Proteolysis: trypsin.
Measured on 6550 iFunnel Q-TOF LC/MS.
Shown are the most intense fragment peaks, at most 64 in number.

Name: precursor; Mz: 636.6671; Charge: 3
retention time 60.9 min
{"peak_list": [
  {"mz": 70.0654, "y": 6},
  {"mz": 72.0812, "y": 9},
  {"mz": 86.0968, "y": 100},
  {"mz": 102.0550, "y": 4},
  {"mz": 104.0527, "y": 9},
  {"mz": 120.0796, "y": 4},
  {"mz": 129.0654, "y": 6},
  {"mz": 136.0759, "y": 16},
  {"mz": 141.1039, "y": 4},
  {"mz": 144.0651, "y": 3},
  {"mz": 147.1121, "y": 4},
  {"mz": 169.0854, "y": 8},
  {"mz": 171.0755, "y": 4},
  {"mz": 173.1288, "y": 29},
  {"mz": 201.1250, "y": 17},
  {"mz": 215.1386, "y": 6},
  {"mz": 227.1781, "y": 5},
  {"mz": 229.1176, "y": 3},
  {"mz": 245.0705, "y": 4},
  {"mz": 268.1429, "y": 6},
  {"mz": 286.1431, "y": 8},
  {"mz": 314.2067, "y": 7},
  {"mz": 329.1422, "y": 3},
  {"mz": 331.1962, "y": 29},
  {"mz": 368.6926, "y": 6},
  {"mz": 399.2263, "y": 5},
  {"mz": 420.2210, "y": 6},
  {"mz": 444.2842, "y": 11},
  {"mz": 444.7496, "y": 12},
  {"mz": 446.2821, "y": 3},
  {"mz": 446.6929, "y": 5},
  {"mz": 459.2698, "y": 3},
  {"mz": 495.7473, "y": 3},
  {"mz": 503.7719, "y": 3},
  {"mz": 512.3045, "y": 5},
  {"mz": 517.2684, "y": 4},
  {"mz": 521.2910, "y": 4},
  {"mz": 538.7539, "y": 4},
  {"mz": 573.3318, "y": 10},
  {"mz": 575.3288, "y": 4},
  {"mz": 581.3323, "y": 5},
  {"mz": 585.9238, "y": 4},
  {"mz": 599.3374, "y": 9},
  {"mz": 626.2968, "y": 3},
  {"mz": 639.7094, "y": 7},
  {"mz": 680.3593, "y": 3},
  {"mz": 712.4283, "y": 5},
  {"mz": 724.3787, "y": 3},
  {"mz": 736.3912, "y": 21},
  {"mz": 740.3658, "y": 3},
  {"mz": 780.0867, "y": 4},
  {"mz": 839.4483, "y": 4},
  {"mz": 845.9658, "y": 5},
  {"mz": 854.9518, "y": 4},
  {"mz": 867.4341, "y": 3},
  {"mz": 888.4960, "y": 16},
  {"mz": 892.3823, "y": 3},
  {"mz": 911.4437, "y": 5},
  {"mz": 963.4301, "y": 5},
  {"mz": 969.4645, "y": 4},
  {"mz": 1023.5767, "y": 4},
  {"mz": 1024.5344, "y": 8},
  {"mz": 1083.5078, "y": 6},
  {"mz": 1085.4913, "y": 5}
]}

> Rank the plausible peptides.
SILEGVLLDTMYEIPSK (99%)

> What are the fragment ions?
P immonium 70.0654
V immonium 72.0812
L/I immonium 86.0968
E immonium 102.0550
M immonium 104.0527
Y immonium 136.0759
y1 147.1121
a2 173.1288
b2 201.1250
internal IL 227.1781
internal LD 229.1176
internal EGV 286.1431
b3 314.2067
y3 331.1962
y6++ 368.6926
internal LEGV 399.2263
y4 444.2842
y5 573.3318
b6-H2O 581.3323
b6 599.3374
b7 712.4283
y13-H2O++ 724.3787
y6 736.3912
y7 867.4341
b10-H2O 1023.5767
y9 1083.5078

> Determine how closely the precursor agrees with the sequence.
Taking 636.6727 as the calculated m/z, the error equals -8.7 ppm.

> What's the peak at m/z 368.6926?
The identity of the m/z 368.6926 peak is y6++: the last 6 residues (YEIPSK), charge 2+.

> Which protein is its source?
ATP-dependent Clp protease ATP-binding subunit ClpX (clpX, Q88KI9), residues 390 to 406.

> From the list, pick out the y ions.
y1, y3, y4, y5, y6, y7 and y9.